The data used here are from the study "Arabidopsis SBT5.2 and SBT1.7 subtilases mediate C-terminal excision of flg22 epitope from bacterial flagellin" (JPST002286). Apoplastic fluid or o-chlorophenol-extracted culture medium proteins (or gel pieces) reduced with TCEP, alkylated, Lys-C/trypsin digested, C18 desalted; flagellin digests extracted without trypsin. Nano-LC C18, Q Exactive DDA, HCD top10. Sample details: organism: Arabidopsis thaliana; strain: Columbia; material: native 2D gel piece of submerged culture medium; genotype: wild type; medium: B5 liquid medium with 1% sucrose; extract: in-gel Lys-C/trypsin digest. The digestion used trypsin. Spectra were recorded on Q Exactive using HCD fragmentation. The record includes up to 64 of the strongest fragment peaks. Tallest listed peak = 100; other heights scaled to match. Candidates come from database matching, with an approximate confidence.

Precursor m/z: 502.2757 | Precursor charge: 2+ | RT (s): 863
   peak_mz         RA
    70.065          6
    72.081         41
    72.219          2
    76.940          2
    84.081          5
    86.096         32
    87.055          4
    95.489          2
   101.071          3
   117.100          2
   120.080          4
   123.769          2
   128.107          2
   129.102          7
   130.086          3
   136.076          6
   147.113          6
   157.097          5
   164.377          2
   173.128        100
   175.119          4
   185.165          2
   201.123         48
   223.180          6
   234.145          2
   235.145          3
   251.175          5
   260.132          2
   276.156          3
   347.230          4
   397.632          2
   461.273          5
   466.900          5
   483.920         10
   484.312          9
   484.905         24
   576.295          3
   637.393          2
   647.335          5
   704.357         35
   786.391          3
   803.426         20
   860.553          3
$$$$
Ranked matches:
1) SLVGADNSIK [99%]
Modifications: none | Calculated monoisotopic mass: 1002.5346 Da | Measured neutral mass: 1002.537 Da | Order not fixed by the main ion series: S1-L2, S8-I9
Explained peaks: {"y1 +K": 147.113, "y3 +SI": 347.230, "y4 +N": 461.273, "y5 +D": 576.295, "y6 +A": 647.335, "y7 +G": 704.357, "y8 +V": 803.426, "b2 +SL": 201.123, "y1-H2O": 129.102, "y1-NH3": 130.086, "y8-NH3": 786.391, "a2": 173.128, "int(VG)": 157.097, "immonium V": 72.081, "immonium K-NH3": 84.081, "immonium L/I": 86.096, "immonium N": 87.055}